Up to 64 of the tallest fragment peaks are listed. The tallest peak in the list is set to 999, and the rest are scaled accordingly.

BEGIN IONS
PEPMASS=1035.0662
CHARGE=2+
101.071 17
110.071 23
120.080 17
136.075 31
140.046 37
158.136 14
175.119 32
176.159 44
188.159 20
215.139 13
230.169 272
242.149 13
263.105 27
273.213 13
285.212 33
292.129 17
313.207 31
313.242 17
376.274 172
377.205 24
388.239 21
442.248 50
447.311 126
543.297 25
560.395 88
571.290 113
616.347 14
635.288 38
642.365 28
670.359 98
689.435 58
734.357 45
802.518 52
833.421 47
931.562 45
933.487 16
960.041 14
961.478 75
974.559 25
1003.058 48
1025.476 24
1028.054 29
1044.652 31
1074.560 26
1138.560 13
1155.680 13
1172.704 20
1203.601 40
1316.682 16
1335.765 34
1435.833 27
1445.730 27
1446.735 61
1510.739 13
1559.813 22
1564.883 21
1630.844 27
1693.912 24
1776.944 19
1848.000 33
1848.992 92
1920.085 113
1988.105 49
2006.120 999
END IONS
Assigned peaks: Imm-Q at 101.071 | Imm-Y at 136.075 | cleaved tag at 230.169 | y1 at 376.274 | b1 at 377.205 | b2-CH4SO at 442.248 | y2 at 447.311 | y3 at 560.395 | b3-CH4SO at 571.290 | b3 at 635.288 | b4-CH4SO at 670.359 | y4 at 689.435 | b4 at 734.357 | y5 at 802.518 | b5-CH4SO at 833.421 | y6 at 931.562 | b6-CH4SO at 961.478 | precursor-CH4SO 2+ at 1003.058 | b6 at 1025.476 | y7 at 1044.652 | b7-CH4SO at 1074.560 | b7 at 1138.560 | y8-NH3 at 1155.680 | y8 at 1172.704 | b8-CH4SO at 1203.601 | b9-CH4SO at 1316.682 | y9 at 1335.765 | b10-CH4SO at 1445.730
Top candidate: [TMT6plex]-M[Oxidation]EEVYQLELELAK[TMT6plex]
Conf.: 99%
Also possible: none found
Modifications: a TMT 6/10/11-plex tag on the N-terminus, oxidation on M1 and a TMT 6/10/11-plex tag on K13
Formula: C87[13C]8H155N17[15N]2O29S
Error: +0.5 ppm
Cleavages seen: 11 of 12
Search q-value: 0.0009
Observed mass: 2068.118 Da

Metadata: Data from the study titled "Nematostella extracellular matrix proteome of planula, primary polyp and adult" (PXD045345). Organism(s): Nematostella vectensis. Recorded for this sample: material: decellularized mesoglea (extracellular matrix). Proteolysis was carried out with trypsin. The mass spectrometer was Q Exactive.